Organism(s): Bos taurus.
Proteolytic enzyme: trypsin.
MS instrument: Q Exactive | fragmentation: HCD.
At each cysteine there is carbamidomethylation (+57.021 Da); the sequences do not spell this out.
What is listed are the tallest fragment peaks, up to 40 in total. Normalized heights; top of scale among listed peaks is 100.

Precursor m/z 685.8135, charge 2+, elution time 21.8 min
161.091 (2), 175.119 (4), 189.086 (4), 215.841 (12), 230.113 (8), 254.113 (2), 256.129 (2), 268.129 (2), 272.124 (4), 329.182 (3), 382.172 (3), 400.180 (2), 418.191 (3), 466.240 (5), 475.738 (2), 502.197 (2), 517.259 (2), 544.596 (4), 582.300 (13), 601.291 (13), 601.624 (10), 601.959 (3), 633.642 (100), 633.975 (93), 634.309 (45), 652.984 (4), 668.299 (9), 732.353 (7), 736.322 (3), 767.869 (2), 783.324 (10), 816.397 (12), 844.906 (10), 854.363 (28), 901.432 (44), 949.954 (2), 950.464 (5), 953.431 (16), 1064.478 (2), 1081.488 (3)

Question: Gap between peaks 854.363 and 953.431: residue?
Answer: gap=99.068; residue=valine (V); residue mass=99.068

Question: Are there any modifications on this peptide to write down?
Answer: No, nothing to report.

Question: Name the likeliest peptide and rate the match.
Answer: STTQVADSDYQR (prob. 99%)

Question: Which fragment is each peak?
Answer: a2 = 161.091, y1 = 175.119, b2 = 189.086, b3-18 = 272.124, b4-18 = 400.180, b4 = 418.191, y3 = 466.240, b5 = 517.259, y5 = 668.299, y6 = 783.324, y7 = 854.363, y8 = 953.431, y9 = 1081.488

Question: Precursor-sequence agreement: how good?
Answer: Error in ppm: +1.1 (calculated m/z 685.8128).

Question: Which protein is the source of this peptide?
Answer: Exocyst complex component Sec8 (EXOC4, A6QLD1), residues 315 to 326.

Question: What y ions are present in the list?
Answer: y1, y3, y5, y6, y7, y8 and y9.

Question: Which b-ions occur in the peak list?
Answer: b2, b4 and b5.